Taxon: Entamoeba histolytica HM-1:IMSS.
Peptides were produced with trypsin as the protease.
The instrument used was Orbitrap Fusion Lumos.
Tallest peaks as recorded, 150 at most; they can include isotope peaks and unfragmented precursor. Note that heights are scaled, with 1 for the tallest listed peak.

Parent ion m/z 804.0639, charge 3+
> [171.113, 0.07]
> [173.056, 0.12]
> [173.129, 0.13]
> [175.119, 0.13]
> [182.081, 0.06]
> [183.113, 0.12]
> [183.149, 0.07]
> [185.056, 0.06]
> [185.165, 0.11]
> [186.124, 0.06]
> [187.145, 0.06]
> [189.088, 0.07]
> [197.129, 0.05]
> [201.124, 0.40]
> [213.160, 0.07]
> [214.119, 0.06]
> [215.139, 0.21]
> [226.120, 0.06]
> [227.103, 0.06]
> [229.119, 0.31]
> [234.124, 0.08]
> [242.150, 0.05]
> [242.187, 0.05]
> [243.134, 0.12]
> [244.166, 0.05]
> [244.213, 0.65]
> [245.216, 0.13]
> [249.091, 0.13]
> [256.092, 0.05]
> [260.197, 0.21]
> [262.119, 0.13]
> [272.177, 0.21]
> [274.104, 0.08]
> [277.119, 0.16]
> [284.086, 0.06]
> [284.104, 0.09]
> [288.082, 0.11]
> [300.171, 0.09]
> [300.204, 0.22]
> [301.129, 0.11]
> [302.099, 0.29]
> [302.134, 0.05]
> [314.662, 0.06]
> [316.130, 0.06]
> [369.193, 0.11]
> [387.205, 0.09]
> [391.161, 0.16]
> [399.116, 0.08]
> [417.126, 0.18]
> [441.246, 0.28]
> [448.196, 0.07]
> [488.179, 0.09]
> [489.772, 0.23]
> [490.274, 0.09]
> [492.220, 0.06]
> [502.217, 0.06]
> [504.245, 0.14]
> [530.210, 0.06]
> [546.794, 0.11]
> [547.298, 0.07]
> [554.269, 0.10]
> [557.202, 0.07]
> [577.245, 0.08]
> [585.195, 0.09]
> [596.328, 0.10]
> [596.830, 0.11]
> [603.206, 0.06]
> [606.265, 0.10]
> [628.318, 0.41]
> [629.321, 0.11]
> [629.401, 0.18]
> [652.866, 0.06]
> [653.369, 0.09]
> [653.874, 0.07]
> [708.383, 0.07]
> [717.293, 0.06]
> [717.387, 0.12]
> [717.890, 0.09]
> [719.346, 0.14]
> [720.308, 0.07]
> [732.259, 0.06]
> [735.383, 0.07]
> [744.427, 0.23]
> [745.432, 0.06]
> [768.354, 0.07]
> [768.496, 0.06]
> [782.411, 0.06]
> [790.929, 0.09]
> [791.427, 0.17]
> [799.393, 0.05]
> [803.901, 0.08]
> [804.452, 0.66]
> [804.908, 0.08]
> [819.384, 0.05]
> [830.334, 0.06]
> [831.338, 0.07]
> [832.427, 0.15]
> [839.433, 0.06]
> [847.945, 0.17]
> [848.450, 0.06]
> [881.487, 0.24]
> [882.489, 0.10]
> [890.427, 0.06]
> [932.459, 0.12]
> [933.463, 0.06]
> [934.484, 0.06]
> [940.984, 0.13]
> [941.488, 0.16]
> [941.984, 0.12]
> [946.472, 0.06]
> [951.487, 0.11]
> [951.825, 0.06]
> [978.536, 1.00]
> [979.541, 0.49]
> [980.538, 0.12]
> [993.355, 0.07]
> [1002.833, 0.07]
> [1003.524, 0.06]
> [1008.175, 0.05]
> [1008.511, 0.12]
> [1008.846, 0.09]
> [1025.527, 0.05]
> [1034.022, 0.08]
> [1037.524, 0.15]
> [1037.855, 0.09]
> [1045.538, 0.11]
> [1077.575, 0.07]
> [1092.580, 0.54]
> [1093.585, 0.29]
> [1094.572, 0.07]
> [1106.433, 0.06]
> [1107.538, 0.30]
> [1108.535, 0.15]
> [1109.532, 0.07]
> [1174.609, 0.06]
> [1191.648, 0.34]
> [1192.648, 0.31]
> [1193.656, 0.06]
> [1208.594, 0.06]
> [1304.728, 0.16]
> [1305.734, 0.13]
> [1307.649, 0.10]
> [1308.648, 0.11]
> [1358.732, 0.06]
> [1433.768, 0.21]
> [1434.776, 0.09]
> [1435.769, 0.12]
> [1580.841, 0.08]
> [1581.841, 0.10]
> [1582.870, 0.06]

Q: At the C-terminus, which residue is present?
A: Lysine, i.e. K.

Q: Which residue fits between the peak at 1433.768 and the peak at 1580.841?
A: Between the peaks lies a gap of 147.073, matching phenylalanine (F), for which the residue mass is 147.068.

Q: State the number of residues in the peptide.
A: The peptide has 21 residues.

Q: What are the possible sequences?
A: IDN[+0.9840]GEWNFEIVNPHDAANLIK [98%]

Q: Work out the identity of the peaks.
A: 187.15 = y3 2+, 201.12 = a2, 229.12 = b2, 242.19 = y2-H2O, 244.17 = y4 2+, 260.20 = y2, 284.09 = internal N[+0.9840]GE-H2O, 288.08 = internal DN[+0.9840]G, 302.10 = internal N[+0.9840]GE, 391.16 = internal NFE, 417.13 = internal DN[+0.9840]GE, 441.25 = y8 2+, 448.20 = internal WNF, 488.18 = internal N[+0.9840]GEW, 489.77 = y9 2+, 490.27 = y9 2+ isotope, 492.22 = internal PHDAA, 502.22 = a5, 504.25 = internal NFEI, 530.21 = b5, 546.79 = y10 2+, 547.30 = y10 2+ isotope, 577.25 = internal EWNF, 596.33 = y11 2+, 596.83 = y11 2+ isotope, 606.27 = internal PHDAAN, 629.40 = y6, 652.87 = y12 2+, 653.37 = y12 2+ isotope, 653.87 = y12 2+ 2nd isotope, 708.38 = y13-H2O 2+, 717.39 = y13 2+, 717.89 = y13 2+ isotope, 744.43 = y7, 745.43 = y7 isotope, 782.41 = y14-NH3 2+, 790.93 = y14 2+, 830.33 = b7, 839.43 = y15-NH3 2+, 847.95 = y15 2+, 848.45 = y15 2+ isotope, 881.49 = y8, 882.49 = y8 isotope, 940.98 = y16 2+, 941.49 = y16 2+ isotope, 941.98 = y16 2+ 2nd isotope, 978.54 = y9, 979.54 = y9 isotope, 980.54 = y9 2nd isotope, 1034.02 = y18 2+, 1092.58 = y10, 1093.59 = y10 isotope, 1106.43 = b9, 1174.61 = y11-NH3, 1191.65 = y11, 1192.65 = y11 isotope, 1193.66 = y11 2nd isotope, 1304.73 = y12, 1305.73 = y12 isotope, 1433.77 = y13, 1434.78 = y13 isotope, 1435.77 = y13 2nd isotope, 1580.84 = y14, 1581.84 = y14 isotope

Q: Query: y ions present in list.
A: y2, y3, y4, y6, y7, y8, y9, y10, y11, y12, y13, y14, y15, y16 and y18.

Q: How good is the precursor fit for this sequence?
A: The error is +4.1 ppm relative to the theoretical m/z of 804.0606.